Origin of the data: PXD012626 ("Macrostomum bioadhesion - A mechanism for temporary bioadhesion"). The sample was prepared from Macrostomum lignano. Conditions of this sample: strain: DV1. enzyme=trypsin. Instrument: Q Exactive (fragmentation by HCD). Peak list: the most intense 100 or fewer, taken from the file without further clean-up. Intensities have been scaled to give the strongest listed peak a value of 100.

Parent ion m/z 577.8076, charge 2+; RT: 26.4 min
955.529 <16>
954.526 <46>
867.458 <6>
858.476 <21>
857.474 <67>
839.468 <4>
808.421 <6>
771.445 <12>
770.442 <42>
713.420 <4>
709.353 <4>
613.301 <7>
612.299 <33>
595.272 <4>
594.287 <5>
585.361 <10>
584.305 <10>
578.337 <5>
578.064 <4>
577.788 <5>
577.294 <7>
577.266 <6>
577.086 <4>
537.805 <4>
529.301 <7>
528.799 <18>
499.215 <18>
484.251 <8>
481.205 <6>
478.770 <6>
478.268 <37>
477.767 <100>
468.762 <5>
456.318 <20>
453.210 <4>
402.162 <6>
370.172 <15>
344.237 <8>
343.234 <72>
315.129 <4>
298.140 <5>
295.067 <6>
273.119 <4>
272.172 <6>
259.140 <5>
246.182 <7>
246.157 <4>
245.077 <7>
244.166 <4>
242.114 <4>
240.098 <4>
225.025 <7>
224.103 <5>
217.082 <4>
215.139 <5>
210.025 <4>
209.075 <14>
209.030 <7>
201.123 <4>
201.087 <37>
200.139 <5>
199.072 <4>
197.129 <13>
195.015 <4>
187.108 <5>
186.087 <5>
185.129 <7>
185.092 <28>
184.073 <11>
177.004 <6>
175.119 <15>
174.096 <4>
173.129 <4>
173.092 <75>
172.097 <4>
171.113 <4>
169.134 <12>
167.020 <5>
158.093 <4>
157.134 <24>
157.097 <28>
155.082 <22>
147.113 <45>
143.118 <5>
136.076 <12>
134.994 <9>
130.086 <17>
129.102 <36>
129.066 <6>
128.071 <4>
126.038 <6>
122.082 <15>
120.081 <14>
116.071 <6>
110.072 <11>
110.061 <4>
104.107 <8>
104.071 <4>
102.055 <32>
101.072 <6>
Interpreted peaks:
y1: 147.113
y2: 246.182
y3: 343.234
y4: 456.318
y5: 585.361
y6: 713.420
y7: 770.442
y8: 857.474
y9: 954.526
y9(2+): 477.767
b2: 201.087
b3: 298.140
y1-H2O: 129.102
y1-NH3: 130.086
y8-H2O: 839.468
y9-H2O(2+): 468.762
a2: 173.092
PS-CO internal: 157.097
GQ-CO internal: 158.093
PV-CO internal: 169.134
PS internal: 185.092
GQ internal: 186.087
PV internal: 197.129
PSG-H2O internal: 224.103
PSG internal: 242.114
SGQ internal: 273.119
GQE internal: 315.129
PSGQ internal: 370.172
SGQE internal: 402.162
PSGQE internal: 499.215
PSGQEL internal: 612.299
Q immonium: 101.072
E immonium: 102.055
a2 M+1: 174.096
y3 M+1: 344.237
y9(2+) M+1: 478.268
y9(2+) M+2: 478.770
PSGQEL internal M+1: 613.301
y7 M+1: 771.445
y8 M+1: 858.476
y9 M+1: 955.529
Match: AEPSGQELPVK (very strong, 99%)
Precursor mass error: +2.4 ppm
Bonds covered: 9 of 10
Residues whose order the peaks leave open: A1-E2